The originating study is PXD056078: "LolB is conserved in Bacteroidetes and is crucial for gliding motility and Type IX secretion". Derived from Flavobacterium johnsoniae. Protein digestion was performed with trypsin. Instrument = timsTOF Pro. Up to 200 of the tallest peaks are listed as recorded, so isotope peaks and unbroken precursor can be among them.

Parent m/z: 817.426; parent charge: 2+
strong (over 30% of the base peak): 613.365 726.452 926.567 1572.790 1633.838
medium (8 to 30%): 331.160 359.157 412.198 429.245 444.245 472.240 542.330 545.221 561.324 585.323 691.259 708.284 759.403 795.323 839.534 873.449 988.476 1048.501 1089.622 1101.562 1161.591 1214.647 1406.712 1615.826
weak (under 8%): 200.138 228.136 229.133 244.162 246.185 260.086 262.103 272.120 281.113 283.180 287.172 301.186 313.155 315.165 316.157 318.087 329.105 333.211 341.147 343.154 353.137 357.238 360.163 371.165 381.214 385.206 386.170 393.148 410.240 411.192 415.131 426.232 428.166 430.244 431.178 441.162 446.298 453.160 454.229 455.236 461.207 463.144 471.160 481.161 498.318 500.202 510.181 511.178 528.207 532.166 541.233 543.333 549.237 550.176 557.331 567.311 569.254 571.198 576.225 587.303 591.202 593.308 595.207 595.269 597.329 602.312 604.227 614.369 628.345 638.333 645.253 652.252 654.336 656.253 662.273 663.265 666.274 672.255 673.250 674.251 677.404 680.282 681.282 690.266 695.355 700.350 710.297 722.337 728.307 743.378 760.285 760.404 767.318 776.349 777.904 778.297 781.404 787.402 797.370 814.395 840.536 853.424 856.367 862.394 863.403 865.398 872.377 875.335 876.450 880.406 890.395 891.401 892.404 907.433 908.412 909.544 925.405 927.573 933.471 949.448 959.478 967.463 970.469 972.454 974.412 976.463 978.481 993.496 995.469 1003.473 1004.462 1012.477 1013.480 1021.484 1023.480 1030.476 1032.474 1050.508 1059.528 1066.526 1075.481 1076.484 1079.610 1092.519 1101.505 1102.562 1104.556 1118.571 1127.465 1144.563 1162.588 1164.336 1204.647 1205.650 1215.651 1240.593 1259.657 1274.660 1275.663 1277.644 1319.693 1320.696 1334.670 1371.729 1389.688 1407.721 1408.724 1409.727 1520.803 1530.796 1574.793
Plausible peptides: {"NLSDDYSLLAIQGPK": "99%"}
Formula: C72H116N18O25
Calculated monoisotopic mass: 1632.8359 Da
Explained intensity: 39%
Bond coverage: 12 of 14
Protein match: Aminomethyltransferase (gcvT, A0A1M7BDJ6)
Species: Flavobacterium johnsoniae
Observed mass: 1632.837 Da
Annotated peaks:
244.162 → y2
301.186 → y3
429.245 → y4
542.330 → y5
613.365 → y6
726.452 → y7
839.534 → y8
926.567 → y9
1089.622 → y10
1204.647 → y11
1319.693 → y12
1406.712 → y13
228.136 → b2
315.165 → b3
545.221 → b5
708.284 → b6
795.323 → b7
908.412 → b8
1021.484 → b9
1092.519 → b10
909.544 → y9-NH3
1389.688 → y13-NH3
695.355 → y13-NH3(2+)
690.266 → b6-H2O
691.259 → b6-NH3
778.297 → b7-NH3
890.395 → b8-H2O
1003.473 → b9-H2O
1004.462 → b9-NH3
1075.481 → b10-NH3
200.138 → a2
287.172 → a3
767.318 → a7
880.406 → a8
1633.838 → p
431.178 → int(LSDD)
430.244 → y4+i
543.333 → y5+i
614.369 → y6+i
840.536 → y8+i
891.401 → b8-H2O+i
892.404 → b8-H2O+2i
927.573 → y9+i
1076.484 → b10-NH3+i
1205.650 → y11+i
1320.696 → y12+i
1407.721 → y13+i